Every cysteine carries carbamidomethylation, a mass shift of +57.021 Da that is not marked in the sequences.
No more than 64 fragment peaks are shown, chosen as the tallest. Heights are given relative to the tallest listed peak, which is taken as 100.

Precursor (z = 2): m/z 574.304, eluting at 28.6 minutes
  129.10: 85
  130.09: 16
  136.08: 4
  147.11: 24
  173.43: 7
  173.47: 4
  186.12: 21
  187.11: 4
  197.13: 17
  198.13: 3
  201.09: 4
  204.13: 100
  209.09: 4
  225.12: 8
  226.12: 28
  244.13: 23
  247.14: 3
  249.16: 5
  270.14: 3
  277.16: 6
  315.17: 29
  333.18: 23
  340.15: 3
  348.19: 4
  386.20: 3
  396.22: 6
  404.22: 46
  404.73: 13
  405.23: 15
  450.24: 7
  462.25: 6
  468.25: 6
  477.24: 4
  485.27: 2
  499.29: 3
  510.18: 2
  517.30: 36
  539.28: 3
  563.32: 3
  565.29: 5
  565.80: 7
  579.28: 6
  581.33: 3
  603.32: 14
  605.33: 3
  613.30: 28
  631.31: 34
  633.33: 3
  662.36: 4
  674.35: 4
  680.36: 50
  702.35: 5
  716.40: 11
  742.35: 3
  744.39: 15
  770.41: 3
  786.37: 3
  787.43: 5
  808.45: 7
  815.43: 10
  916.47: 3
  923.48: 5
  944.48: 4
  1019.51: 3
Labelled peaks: 147.11: y1 +K | 204.13: y2 +G | 333.18: y3 +E | 404.22: y4 +A | 517.30: y5 +L | 680.36: y6 +Y | 808.45: y7 +K | 404.73: y7^2 | 923.48: y8 +D | 462.25: y8^2 | 225.12: b2 +(-17.03)-QL | 340.15: b3 +D | 468.25: b4 +K | 631.31: b5 +Y | 744.39: b6 +L | 815.43: b7 +A | 944.48: b8 +E | 129.10: y1-H2O | 130.09: y1-NH3 | 186.12: y2-H2O | 187.11: y2-NH3 | 315.17: y3-H2O | 386.20: y4-H2O | 499.29: y5-H2O | 662.36: y6-H2O | 396.22: y7-NH3^2 | 450.24: b4-H2O | 613.30: b5-H2O | 197.13: a2 | 603.32: a5 | 716.40: a6 | 787.43: a7 | 565.29: prec-H2O^2 | 201.09: int. AE | 244.13: int. DK | 249.16: int. YL-CO | 277.16: int. YL | 348.19: int. YLA | 136.08: immonium Y
Candidate peptides:
1. (-17.03)-QLDKYLAEGK: 99%
Calculated monoisotopic mass: 1146.5921 Da; Intensity explained: 85%; Backbone bonds with an ion: 8 of 9; Neutral mass: 1146.593 Da; Order not fixed by the main ion series: Q1-L2

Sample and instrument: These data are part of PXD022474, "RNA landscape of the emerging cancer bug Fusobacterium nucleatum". Source species: Fusobacterium nucleatum subsp. nucleatum ATCC 23726. The sample: strain: ATCC 23726. The digest was prepared with trypsin. Fragment spectra were generated by HCD and measured on Orbitrap Fusion.